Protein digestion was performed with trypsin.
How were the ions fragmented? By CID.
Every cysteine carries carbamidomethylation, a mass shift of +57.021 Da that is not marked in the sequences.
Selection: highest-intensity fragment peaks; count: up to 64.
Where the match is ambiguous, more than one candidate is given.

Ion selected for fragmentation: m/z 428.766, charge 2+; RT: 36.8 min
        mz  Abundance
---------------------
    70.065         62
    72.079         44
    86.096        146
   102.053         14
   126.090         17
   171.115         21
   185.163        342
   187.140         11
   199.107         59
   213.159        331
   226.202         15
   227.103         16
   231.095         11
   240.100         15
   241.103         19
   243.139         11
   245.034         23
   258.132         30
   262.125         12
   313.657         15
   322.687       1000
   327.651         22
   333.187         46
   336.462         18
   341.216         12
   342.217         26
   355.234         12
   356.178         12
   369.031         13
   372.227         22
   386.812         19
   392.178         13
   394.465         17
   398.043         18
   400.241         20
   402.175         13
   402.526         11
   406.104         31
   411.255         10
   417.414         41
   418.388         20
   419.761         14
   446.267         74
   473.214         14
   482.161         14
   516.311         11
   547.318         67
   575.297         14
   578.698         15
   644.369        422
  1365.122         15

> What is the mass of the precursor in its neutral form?
855.517 Da = 2 × (m/z − 1.00728).

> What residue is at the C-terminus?
R = arginine.

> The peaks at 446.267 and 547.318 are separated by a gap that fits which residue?
Observed 101.051, residue mass 101.048, matched to threonine (T).

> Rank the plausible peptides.
IVPTLASR
How sure: very high
Not ruled out: -

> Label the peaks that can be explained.
imm P 70.07, imm V 72.08, imm L/I 86.10, a2 185.16, internal PT 199.11, b2 213.16, y6++ 322.69, y3 333.19, y7++ 372.23, b4 411.26, precursor-H2O++ 419.76, y4 446.27, y5 547.32, y6 644.37